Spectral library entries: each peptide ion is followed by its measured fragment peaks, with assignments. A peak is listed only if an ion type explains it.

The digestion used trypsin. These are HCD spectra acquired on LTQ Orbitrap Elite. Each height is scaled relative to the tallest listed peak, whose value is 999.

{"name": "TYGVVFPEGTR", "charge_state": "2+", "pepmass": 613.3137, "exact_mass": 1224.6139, "peak_list": [[120.080, 26, "F immonium"], [129.102, 67, "internal GV-CO"], [136.075, 87, "Y immonium"], [157.096, 14, "internal GV"], [175.119, 44, "y1"], [193.097, 16, "internal YG-CO"], [221.090, 25, "internal YG"], [237.123, 830, "a2"], [256.164, 43, "internal GVV"], [265.118, 248, "b2"], [280.143, 17, "y5²⁺"], [304.127, 19, "b3-H2O"], [320.160, 41, "internal YGV"], [322.139, 400, "b3"], [333.188, 58, "y3"], [353.679, 21, "y6²⁺"], [393.212, 158, "a4"], [403.196, 34, "b4-H2O"], [421.207, 118, "b4"], [462.229, 12, "y4"], [492.280, 25, "a5"], [502.263, 39, "b5-H2O"], [520.277, 29, "b5"], [542.253, 39, "y5-NH3"], [559.281, 374, "y5"], [604.312, 17, "prec-H2O²⁺"], [689.330, 19, "y6-NH3"], [706.350, 549, "y6"], [805.418, 827, "y7"], [904.487, 125, "y8"], [961.508, 999, "y9"]]}
Chance of being right: 0.99

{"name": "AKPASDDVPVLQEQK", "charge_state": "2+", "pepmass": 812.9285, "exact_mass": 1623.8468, "peak_list": [[129.102, 366, "y1-H2O"], [147.112, 57, "y1"], [169.096, 144, "internal PA"], [200.138, 123, "b2"], [256.130, 73, "internal PAS"], [341.216, 243, "internal VLQ"], [532.270, 110, "y4"], [585.249, 214, "internal PASDDV"], [645.356, 120, "y5"], [713.363, 999, "y13²⁺"], [784.382, 104, "b8"], [804.413, 155, "prec-NH3²⁺"], [841.478, 827, "y7"], [940.541, 144, "y8"], [1055.568, 130, "y9"], [1170.598, 111, "y10"], [1257.623, 258, "y11"], [1328.668, 102, "y12"], [1425.721, 431, "y13"]]}
Chance of being right: 0.99

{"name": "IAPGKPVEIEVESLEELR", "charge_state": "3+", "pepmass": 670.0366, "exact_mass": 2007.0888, "peak_list": [[157.134, 506, "a2"], [175.117, 264, "y1"], [185.129, 403, "b2"], [288.201, 277, "y2"], [546.285, 478, "y4"], [659.371, 333, "y5"], [746.403, 961, "y6"], [875.442, 999, "y7"], [912.491, 693, "y16²⁺"], [948.005, 247, "y17²⁺"], [974.516, 592, "y8"], [1103.554, 294, "y9"], [1541.822, 478, "y13"]]}
Chance of being right: 0.99

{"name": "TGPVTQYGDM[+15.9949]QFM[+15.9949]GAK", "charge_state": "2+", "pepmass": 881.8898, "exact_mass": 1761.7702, "peak_list": [[147.112, 142, "y1"], [256.129, 533, "b3"], [275.170, 229, "y3"], [280.165, 172, "internal PVT-H2O"], [298.172, 132, "internal PVT"], [327.203, 875, "a4"], [337.186, 209, "b4-H2O"], [355.195, 313, "b4"], [422.203, 286, "y4"], [426.231, 152, "internal PVTQ"], [438.232, 367, "b5-H2O"], [456.250, 158, "b5"], [566.295, 141, "b6-H2O"], [729.353, 174, "b7-H2O"], [747.370, 147, "b7"], [770.860, 209, "y14-CH4SO²⁺"], [780.371, 182, "y7-CH4SO"], [802.863, 226, "y14²⁺"], [844.364, 146, "y7"], [849.894, 137, "prec-CH4SO²⁺"], [873.374, 135, "prec-NH3²⁺"], [952.413, 695, "y9-CH4SO"], [1016.415, 999, "y9"], [1115.479, 788, "y10-CH4SO"], [1179.474, 715, "y10"], [1243.533, 308, "y11-CH4SO"], [1290.513, 225, "y11-NH3"], [1307.531, 356, "y11"], [1344.589, 911, "y12-CH4SO"], [1408.582, 864, "y12"]]}
Chance of being right: 0.99